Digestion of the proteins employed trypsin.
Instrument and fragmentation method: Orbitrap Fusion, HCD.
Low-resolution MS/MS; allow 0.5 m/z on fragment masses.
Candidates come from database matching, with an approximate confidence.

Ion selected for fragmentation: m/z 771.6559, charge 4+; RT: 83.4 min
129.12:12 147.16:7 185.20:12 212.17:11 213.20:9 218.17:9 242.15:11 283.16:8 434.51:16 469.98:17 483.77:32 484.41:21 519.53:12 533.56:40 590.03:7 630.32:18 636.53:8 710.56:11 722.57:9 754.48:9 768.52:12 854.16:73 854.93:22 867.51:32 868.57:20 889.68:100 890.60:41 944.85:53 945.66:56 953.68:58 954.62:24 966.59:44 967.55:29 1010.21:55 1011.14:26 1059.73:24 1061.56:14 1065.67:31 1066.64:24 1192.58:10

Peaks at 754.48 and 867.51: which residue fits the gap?
Delta = 113.03; match: leucine or isoleucine (L/I) (residue mass 113.08).

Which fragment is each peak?
147.16,y1
218.17,y2
1061.56,y9
1192.58,y10
710.56,y12²⁺
854.16,y15²⁺
889.68,y16²⁺
953.68,y17²⁺
1010.21,y18²⁺
1059.73,y19²⁺
212.17,b2
283.16,b3
754.48,b7
867.51,b8
434.51,b8²⁺
966.59,b9
483.77,b9²⁺
1065.67,b10
533.56,b10²⁺
590.03,b11²⁺
129.12,y1-H2O
868.57,b8 M+1
967.55,b9 M+1
1066.64,b10 M+1

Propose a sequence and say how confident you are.
NPAFKPVLVVIQAGDDNLMKDMNQNLAK
Est. probability: 99%
Other possibilities: nothing close